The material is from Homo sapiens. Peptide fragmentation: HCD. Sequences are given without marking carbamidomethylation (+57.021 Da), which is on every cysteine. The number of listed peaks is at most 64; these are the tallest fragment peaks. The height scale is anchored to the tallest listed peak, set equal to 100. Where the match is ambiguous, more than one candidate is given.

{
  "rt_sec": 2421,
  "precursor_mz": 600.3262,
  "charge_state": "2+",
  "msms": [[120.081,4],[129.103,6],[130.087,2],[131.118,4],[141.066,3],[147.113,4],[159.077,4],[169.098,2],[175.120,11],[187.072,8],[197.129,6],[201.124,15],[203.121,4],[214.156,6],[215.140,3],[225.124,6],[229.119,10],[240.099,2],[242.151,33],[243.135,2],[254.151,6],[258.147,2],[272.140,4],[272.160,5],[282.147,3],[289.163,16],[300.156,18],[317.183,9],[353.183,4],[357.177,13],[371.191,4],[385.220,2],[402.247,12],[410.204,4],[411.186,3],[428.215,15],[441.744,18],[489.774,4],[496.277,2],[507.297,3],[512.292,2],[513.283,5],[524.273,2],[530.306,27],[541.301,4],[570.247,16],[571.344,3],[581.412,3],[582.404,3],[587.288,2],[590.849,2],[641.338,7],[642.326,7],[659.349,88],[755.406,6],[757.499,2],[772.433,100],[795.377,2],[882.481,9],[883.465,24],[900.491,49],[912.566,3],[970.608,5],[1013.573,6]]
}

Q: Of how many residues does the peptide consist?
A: Residues: 10.

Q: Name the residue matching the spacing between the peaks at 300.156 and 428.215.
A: The difference is 128.059, which corresponds to glutamine (Q), residue mass 128.059.

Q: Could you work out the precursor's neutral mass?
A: The m/z less the proton mass (1.00728), all multiplied by 2, is 1198.638 Da.

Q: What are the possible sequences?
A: ADIQIEQLNR 0.99

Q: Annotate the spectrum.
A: 159.077: a2, 175.120: y1, 187.072: b2, 201.124: internal DI-CO, 214.156: internal IQ-CO, 215.140: internal IE-CO, 225.124: internal IE-H2O, 229.119: internal DI, 242.151: internal IQ, 243.135: internal IE, 272.160: a3, 282.147: b3-H2O, 289.163: y2, 300.156: b3, 353.183: internal QIE-H2O, 357.177: internal DIQ, 371.191: internal QIE, 385.220: y3-NH3, 402.247: y3, 410.204: b4-H2O, 411.186: b4-NH3, 428.215: b4, 441.744: y7-H2O^2, 507.297: y8^2, 512.292: y4-H2O, 513.283: y4-NH3, 524.273: b5-NH3, 530.306: y4, 541.301: b5, 641.338: y5-H2O, 642.326: y5-NH3, 659.349: y5, 755.406: y6-NH3, 772.433: y6, 882.481: y7-H2O, 883.465: y7-NH3, 900.491: y7, 1013.573: y8

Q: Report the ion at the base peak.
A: Ion: y6. m/z: 772.433. Corresponds to the last 6 residues (IEQLNR), charge 1+.

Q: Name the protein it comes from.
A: Prefoldin subunit 1 (PFDN1, O60925), residues 30 to 39.